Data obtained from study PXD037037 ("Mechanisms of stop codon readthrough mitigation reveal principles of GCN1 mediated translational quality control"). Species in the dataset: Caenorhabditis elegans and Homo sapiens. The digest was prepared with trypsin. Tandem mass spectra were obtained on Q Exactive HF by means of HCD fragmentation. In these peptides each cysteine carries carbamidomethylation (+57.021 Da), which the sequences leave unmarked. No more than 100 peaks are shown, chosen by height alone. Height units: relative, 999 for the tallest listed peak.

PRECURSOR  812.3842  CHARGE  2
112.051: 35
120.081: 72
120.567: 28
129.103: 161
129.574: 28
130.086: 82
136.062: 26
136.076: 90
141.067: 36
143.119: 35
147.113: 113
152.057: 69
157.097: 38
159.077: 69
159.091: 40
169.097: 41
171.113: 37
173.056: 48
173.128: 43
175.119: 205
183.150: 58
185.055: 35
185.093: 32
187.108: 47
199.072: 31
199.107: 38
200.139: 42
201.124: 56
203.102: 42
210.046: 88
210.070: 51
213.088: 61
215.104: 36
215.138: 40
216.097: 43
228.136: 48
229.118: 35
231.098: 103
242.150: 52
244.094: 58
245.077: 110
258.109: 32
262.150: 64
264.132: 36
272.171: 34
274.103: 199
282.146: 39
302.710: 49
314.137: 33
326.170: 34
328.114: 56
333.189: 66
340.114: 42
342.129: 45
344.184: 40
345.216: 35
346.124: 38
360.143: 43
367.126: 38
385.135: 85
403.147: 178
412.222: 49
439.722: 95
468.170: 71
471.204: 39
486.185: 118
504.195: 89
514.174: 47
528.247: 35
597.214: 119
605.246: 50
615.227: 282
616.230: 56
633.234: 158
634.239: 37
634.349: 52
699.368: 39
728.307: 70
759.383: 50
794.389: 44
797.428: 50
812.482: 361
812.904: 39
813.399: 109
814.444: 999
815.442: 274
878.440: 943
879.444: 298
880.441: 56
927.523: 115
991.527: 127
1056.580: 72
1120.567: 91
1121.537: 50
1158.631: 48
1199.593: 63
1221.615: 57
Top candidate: TGDETEIPM[Oxidation]STLASR (confidence 99%)
Modifications: oxidation on M9 | Calculated monoisotopic mass: 1622.7458 Da | Share of listed intensity explained: 57% | Protein's organism: Caenorhabditis elegans | Precursor neutral mass: 1622.754 Da | Order not shown by the fragments: T1-G2, P8-M9, S10-L12
Peak assignments:
175.119 → y1
262.150 → y2
333.189 → y3
634.349 → y6
878.440 → y8
439.722 → y8^2
991.527 → y9
1120.567 → y10
1221.615 → y11
159.077 → b2
274.103 → b3
403.147 → b4
504.195 → b5
633.234 → b6
814.444 → y8-CH4SO
927.523 → y9-CH4SO
141.067 → b2-H2O
385.135 → b4-H2O
486.185 → b5-H2O
615.227 → b6-H2O
728.307 → b7-H2O
326.170 → int TEI-H2O
328.114 → int DET-H2O
342.129 → int ETE-H2O
344.184 → int TEI
346.124 → int DET
360.143 → int ETE
616.230 → b6-H2O M+1
634.239 → b6 M+1
815.442 → y8-CH4SO M+1
879.444 → y8 M+1
880.441 → y8 M+2